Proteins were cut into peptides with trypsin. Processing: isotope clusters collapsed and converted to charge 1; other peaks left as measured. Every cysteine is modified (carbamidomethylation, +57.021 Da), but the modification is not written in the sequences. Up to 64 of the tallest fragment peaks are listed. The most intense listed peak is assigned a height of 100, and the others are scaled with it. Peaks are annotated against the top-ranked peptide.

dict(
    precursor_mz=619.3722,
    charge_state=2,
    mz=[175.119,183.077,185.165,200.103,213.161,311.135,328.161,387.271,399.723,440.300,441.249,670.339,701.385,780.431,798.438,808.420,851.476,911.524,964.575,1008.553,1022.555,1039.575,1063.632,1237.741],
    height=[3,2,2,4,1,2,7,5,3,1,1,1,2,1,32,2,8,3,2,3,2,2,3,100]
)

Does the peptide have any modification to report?
None.

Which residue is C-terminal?
The residue is arginine (R).

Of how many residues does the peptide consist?
Its length is 11 residues.

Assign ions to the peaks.
175.119 [y1], 185.165 [a2], 213.161 [b2], 387.271 [y3], 399.723 [y7^2], 440.300 [b4], 701.385 [y6], 780.431 [y7-18], 798.438 [y7], 851.476 [b8], 964.575 [b9], 1008.553 [y9-17], 1063.632 [b10], 1237.741 [parent]

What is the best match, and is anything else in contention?
VLARPQADIVR [firm, 99%]

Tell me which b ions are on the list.
b2, b4, b8, b9 and b10.

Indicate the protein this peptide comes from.
Tyrosine-protein kinase (LOC113497265, A0A7E5VW99, Trichoplusia ni), residues 46 to 56.

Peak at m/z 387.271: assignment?
Ion y3 is the peak at m/z 387.271: the last 3 residues (IVR), charge 1+.